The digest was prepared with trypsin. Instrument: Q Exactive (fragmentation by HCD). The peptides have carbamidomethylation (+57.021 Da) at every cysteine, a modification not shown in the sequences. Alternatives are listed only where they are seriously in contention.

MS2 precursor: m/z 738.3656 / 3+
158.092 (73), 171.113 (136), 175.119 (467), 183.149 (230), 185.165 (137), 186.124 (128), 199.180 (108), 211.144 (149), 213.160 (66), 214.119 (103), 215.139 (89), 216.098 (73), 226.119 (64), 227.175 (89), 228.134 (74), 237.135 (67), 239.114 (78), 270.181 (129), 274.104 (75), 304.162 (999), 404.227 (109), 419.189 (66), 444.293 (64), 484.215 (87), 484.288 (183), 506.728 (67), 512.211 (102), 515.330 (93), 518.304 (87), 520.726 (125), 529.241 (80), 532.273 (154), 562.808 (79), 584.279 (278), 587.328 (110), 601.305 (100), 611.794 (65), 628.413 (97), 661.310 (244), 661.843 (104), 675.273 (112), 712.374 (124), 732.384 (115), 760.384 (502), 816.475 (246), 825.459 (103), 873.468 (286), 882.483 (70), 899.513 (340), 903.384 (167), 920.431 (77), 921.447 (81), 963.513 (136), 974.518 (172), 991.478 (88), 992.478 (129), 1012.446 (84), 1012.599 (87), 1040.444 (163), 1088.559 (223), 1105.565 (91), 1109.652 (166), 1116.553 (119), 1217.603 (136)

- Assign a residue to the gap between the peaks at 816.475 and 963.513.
  Difference 147.038, in line with methionine (M) with oxidation (residue mass 147.035).

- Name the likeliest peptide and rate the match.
  SGETHYIDHPLM(ox)GMIIQVR, probability 0.95

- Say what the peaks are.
  158.092: y1-NH3
175.119: y1
274.104: b3
484.215: a5
512.211: b5
515.330: y4
520.726: b9^2+
529.241: internal-HYID
587.328: y10^2+
628.413: y5
675.273: b6
816.475: y7
899.513: y8-CH4SO
903.384: b8
963.513: y8
1012.446: a9
1012.599: y9-CH4SO
1040.444: b9
1109.652: y10-CH4SO

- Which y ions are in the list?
  y1, y4, y5, y7, y8 and y10.